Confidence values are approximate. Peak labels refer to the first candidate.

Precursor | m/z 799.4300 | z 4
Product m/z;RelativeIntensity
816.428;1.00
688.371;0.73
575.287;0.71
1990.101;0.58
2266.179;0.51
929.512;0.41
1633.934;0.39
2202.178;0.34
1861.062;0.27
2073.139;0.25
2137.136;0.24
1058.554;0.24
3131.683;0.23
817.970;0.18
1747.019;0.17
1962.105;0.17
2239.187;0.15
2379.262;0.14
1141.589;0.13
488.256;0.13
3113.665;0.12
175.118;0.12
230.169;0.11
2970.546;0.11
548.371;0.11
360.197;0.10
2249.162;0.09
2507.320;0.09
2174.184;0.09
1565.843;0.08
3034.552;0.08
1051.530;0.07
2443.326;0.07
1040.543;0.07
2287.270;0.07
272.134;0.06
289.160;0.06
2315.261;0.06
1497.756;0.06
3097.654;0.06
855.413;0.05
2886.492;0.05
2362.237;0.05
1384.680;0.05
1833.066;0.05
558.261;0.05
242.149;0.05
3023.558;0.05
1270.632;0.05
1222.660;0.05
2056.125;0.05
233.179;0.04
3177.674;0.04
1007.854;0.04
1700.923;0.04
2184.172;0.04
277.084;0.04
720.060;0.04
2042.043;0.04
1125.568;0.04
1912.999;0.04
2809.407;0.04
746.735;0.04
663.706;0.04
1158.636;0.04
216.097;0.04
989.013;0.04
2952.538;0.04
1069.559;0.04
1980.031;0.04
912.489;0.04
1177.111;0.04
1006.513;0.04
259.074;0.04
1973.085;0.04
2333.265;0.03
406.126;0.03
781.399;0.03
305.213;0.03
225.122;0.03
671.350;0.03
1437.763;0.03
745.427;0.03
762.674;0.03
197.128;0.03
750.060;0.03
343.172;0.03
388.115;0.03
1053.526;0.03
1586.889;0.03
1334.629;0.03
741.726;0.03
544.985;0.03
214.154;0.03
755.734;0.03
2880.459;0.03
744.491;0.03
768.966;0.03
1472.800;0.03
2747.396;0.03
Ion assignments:
175.12 y1 +R
289.16 y2 +N
360.20 y3 +A
488.26 y4 +Q
575.29 y5 +S
688.37 y6 +L
816.43 y7 +Q
929.51 y8 +I
1058.55 y9 +E
1334.63 y11 +EM[Oxidation]
1633.93 b6
1747.02 b7 +L
1861.06 b8 +N
1990.10 b9 +E
2137.14 b10 +M[Oxidation]
2266.18 b11 +E
2379.26 b12 +I
2507.32 b13 +Q
272.13 y2-NH3
343.17 y3-NH3
558.26 y5-NH3
671.35 y6-NH3
912.49 y8-NH3
1040.54 y9-H2O
1141.59 y10-CH4SO
1270.63 y11-CH4SO
1384.68 y12-CH4SO
1497.76 y13-CH4SO
1973.09 b9-NH3
2073.14 b10-CH4SO
2202.18 b11-CH4SO
2249.16 b11-NH3
2315.26 b12-CH4SO
2362.24 b12-NH3
2443.33 b13-CH4SO
1833.07 a8
1962.11 a9
214.15 IQ-CO internal
216.10 SQ internal
242.15 IQ internal
259.07 EM[Oxidation]-H2O internal
277.08 EM[Oxidation] internal
388.12 EM[Oxidation]E-H2O internal
406.13 EM[Oxidation]E internal
305.21 cleaved tag
Interpretation: [TMTpro]-K[TMTpro]K[TMTpro]M[Dioxidation]EGDLNEM[Oxidation]EIQLSQANR
Confidence: 85%
Alternative assignments: something else (prob. 15%)
PTMs: a TMTpro tag on the N-terminus, a TMTpro tag on K1, a TMTpro tag on K2, dioxidation on M3 and oxidation on M10
Chemical formula: C115[13C]21H231N31[15N]6O45S2
Calculated mass: 3193.6893 Da
Error: +0.5 ppm
Bonds covered: 13 of 18
Order not shown by the fragments: K1-D6

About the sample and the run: The sample originates from Mus musculus. The sample: strain: C57BL/6J; genotype: wild type; mixed in run: ages 6, 15, 24 and 30 months. Protease: trypsin. The instrument in this experiment was Orbitrap Fusion Lumos.